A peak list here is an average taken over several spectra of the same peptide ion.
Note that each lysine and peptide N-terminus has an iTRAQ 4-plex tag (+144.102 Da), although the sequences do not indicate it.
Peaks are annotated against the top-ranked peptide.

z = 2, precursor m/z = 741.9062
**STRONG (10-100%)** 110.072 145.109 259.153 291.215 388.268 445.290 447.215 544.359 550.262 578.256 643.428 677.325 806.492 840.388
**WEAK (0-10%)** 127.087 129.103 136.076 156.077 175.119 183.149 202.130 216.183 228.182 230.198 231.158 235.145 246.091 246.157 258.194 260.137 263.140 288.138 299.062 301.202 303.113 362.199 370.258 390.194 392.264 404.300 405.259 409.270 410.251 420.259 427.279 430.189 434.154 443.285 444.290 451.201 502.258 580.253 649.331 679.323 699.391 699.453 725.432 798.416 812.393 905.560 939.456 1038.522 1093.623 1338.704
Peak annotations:
- 445.290: y3+
- 388.268: y2+
- 578.256: b4+
- 291.215: y1+
- 544.359: y4+
- 677.325: b5+
- 145.109: tag ion
- 447.215: b3+
- 259.153: b1+
- 550.262: a4+
- 840.388: b6+
- 806.492: y6+
- 643.428: y5+
- 136.076: Imm-Y
- 939.456: b7+
- 649.331: a5+
- 390.194: b2+
- 905.560: y7+
- 231.158: a1+
- 427.279: y3-H2O+
- 263.140: VY internal
- 812.393: a6+
- 362.199: a2+
- 235.145: VY-CO internal
- 288.138: GMV internal
- 1093.623: y9+
- 430.189: b3-NH3+
- 370.258: y2-H2O+
- 1038.522: b8+
- 451.201: GMVY internal
Peptide: NMGMVYVVGPK (very strong)
PTMs: only the fixed ones | Chemical formula: C61[13C]6H111N15[15N]2O16S2 | Bond coverage: 10 of 10 | Protein's organism: Plasmodium falciparum | Residues whose order the peaks leave open: none

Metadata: The biological material was derived from Plasmodium falciparum. The data were collected using HCD fragmentation.